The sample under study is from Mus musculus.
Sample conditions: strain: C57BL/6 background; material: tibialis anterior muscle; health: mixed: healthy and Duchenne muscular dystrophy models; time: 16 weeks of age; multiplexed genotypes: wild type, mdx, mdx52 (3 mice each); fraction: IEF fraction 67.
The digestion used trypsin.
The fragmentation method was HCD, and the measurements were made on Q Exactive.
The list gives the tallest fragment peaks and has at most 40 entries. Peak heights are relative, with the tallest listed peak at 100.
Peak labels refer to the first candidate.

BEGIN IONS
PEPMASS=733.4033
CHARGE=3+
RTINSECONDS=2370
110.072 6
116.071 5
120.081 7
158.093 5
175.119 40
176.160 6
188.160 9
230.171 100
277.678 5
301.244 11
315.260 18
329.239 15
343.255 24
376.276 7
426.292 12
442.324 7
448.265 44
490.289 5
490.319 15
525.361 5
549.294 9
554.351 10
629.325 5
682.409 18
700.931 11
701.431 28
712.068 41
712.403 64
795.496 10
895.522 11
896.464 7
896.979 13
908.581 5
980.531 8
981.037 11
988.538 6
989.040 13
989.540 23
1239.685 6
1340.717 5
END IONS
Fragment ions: y(1)-NH3 158.093, y(1) 175.119, whole tag 230.171, a(1) 315.260, b(1) 343.255, b(2)-CH4SO 426.292, y(5)++ 448.265, b(2) 490.289, y(7)++ 549.294, b(3)-CH4SO 554.351, b(4)-CH4SO 682.409, parent-CH4SO+++ 712.068, parent-CH4SO+++ isotope 712.403, b(5)-CH4SO 795.496, y(5) 895.522, b(6)-CH4SO 908.581, b(9)-CH4SO 1239.685
Candidate: [+229.1629]-LM[+15.9949]QQLLESDK[+229.1629]YAER
P(correct): 90%
Other contenders: none found
Chemical formula: C90[13C]8H162N22[15N]2O30S | Explained intensity: 65% | Bond coverage: 5 of 13 | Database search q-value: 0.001 | Source protein: Stalled ribosome sensor GCN1 (Gcn1, E9PVA8) | Residues: 1381-1394 | Neutral mass: 2197.188 Da | Residues whose order the peaks leave open: Q3-E7, S8-D9, K10-E13